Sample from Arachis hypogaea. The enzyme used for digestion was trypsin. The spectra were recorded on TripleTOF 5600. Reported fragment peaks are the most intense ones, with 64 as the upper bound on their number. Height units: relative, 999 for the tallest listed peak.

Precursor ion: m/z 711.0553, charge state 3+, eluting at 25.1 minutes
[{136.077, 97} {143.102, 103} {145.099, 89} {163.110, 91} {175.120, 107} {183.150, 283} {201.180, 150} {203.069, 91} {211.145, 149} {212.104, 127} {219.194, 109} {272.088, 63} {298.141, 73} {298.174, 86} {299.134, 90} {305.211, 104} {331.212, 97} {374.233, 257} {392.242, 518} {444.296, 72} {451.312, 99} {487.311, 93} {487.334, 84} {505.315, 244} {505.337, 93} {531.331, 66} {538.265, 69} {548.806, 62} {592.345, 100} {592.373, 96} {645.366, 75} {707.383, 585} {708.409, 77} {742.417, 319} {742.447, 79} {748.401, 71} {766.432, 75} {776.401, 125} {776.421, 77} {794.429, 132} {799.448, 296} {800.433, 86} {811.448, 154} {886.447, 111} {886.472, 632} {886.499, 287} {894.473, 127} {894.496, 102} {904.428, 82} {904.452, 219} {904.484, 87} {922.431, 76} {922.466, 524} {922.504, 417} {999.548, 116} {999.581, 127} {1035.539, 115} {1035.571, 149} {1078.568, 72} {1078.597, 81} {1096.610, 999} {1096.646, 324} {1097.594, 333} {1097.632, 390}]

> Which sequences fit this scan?
(itraq8)-SISDSQIPLSGPNSIVGR
Confidence: 0.99
Close rivals: none

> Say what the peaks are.
  175.120 y1
  183.150 internal IP-CO
  211.145 internal IP
  212.104 internal PN
  298.174 internal PLS
  299.134 internal PNS
  305.211 whole tag
  331.212 y3
  392.242 b1
  444.296 y4
  487.311 b2-H2O
  505.337 b2
  531.331 y5
  548.806 y11++
  645.366 y6
  707.383 b4
  742.417 y7
  776.401 b5-H2O
  794.429 b5
  799.448 y8
  886.472 y9
  904.452 b6-H2O
  922.466 b6
  999.548 y10
  1035.571 b7
  1078.597 y11-H2O
  1096.610 y11

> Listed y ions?
y1, y3, y4, y5, y6, y7, y8, y9, y10 and y11.